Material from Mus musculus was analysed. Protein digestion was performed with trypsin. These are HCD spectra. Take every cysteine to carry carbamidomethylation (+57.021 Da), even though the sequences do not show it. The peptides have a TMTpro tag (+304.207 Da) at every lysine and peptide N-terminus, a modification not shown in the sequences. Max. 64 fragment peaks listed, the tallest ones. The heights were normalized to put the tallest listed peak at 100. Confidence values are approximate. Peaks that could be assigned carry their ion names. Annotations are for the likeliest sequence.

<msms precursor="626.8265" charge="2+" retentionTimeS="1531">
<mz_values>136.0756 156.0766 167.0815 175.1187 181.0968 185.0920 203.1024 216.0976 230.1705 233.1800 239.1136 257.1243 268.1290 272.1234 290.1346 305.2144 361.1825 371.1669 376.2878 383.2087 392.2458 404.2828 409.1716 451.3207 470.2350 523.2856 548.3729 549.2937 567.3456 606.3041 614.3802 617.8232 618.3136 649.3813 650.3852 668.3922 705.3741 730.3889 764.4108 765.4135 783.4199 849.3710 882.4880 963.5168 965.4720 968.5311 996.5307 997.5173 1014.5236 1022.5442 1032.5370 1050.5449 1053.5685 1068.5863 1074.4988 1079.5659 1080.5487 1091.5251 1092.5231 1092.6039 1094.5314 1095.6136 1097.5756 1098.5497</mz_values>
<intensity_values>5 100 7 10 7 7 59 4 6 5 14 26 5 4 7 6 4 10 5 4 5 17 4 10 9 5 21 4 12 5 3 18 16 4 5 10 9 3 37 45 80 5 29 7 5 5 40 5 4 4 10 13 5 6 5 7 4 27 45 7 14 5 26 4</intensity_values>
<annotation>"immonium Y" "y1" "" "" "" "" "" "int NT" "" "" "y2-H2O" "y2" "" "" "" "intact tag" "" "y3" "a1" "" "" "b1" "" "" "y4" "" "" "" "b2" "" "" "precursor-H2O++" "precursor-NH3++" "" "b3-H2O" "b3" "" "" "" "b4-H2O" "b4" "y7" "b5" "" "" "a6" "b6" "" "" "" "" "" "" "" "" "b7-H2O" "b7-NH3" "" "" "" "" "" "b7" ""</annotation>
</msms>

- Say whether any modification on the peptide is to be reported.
  The answer is no.

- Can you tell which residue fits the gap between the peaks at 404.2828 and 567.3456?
  Difference 163.0628, in line with tyrosine (Y) (residue mass 163.0633).

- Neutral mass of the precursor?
  1251.638 Da, found by subtracting 1.00728 from the m/z and multiplying the difference by 2.

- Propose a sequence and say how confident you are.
  VYTDVNTH [99%]

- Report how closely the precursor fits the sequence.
  Against the calculated m/z of 626.8283, the error is -2.8 ppm.

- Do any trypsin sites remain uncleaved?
  There are none.

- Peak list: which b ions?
  b1, b2, b3, b4, b5, b6 and b7.

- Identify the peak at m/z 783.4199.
  The signal at m/z 783.4199 is annotated b4: the first 4 residues (VYTD), charge 1+.